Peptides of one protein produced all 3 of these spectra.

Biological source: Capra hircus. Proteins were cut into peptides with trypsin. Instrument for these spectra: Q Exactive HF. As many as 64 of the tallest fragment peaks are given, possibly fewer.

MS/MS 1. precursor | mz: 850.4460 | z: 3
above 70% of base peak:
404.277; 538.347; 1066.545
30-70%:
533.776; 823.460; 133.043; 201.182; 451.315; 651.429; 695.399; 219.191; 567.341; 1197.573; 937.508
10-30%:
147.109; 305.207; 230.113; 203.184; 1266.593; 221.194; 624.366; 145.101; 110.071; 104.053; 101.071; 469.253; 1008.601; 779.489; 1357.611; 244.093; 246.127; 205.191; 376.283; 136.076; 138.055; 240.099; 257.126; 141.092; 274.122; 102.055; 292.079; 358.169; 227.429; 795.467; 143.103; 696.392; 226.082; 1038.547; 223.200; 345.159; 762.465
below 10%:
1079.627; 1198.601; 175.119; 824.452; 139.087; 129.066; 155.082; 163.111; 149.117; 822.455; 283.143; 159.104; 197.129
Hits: {"[iTRAQ8plex]-VYGAQNEMC[Carbamidomethyl]LATQQLSK[iTRAQ8plex]": 0.99}
Fragment annotation: {"404.277": "b1", "538.347": "y2", "1066.545": "b7", "823.460": "b5", "133.043": "C(cam) immonium", "451.315": "y1", "651.429": "y3", "695.399": "b4", "567.341": "b2", "1197.573": "b8", "937.508": "b6", "230.113": "int. TQ", "624.366": "b3", "104.053": "M immonium", "101.071": "Q immonium", "1008.601": "y6", "779.489": "y4", "1357.611": "b9", "244.093": "int. NE", "246.127": "int. C[Carbamidomethyl]L-CO", "376.283": "a1", "136.076": "Y immonium", "274.122": "int. C[Carbamidomethyl]L", "102.055": "E immonium", "292.079": "int. MC[Carbamidomethyl]", "358.169": "int. TQQ", "795.467": "a5", "226.082": "int. NE-H2O", "1038.547": "a7", "345.159": "int. C[Carbamidomethyl]LA", "762.465": "y4-NH3", "1079.627": "y7", "129.066": "int. GA"}

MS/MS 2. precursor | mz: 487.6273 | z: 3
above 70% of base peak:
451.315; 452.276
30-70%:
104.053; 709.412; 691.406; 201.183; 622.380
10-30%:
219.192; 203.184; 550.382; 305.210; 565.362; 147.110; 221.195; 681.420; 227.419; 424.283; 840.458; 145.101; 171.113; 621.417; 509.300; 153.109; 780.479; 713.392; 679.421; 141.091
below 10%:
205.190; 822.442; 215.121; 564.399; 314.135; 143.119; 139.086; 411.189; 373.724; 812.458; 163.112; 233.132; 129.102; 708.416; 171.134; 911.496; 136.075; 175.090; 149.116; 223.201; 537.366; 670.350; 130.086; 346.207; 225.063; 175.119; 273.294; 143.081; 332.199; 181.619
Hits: {"[iTRAQ8plex]-FLGSMAVK[iTRAQ8plex]": 0.99}
Fragment annotation: {"451.315": "y1", "452.276": "b1", "104.053": "M immonium", "709.412": "b4", "691.406": "b4-H2O", "622.380": "b3", "550.382": "y2", "305.210": "cleaved tag", "565.362": "b2", "681.420": "a4", "424.283": "a1", "840.458": "b5", "171.113": "int. LG", "621.417": "y3", "822.442": "b5-H2O", "812.458": "a5", "911.496": "b6", "537.366": "a2"}

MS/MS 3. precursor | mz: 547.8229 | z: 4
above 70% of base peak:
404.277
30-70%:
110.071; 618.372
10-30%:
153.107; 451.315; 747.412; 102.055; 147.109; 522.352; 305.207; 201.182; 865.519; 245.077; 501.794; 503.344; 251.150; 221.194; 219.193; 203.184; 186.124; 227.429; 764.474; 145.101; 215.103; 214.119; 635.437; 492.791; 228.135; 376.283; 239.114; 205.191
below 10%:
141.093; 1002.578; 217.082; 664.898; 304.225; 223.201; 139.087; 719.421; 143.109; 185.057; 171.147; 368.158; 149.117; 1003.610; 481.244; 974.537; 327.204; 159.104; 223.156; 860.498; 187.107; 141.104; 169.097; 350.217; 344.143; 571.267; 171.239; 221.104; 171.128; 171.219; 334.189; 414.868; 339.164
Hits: {"[iTRAQ8plex]-VVDELNVLHTELAK[iTRAQ8plex]": 0.99}
Fragment annotation: {"404.277": "b1", "110.071": "H immonium", "618.372": "b3", "451.315": "y1", "747.412": "b4", "102.055": "E immonium", "522.352": "y2", "305.207": "cleaved tag", "865.519": "y5", "245.077": "int. DE", "501.794": "y6(2+)", "503.344": "b2", "251.150": "int. LH", "186.124": "int. NV-CO", "764.474": "y4", "215.103": "int. VD", "214.119": "int. NV", "635.437": "y3", "492.791": "y6-H2O(2+)", "376.283": "a1", "239.114": "int. HT", "1002.578": "y6", "217.082": "int. DE-CO", "719.421": "a4", "974.537": "b6", "860.498": "b5", "187.107": "int. VD-CO", "350.217": "int. VLH", "344.143": "int. VDE", "221.104": "int. HT-H2O"}

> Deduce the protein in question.
DCC-interacting protein 13-beta (APPL2, A0A8C2NK09).

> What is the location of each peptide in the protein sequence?
VYGAQNEMCLATQQLSK (71-87), VVDELNVLHTELAK (116-129), FLGSMAVK (520-527).

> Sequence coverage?
39 of 686 residues; coverage 6%.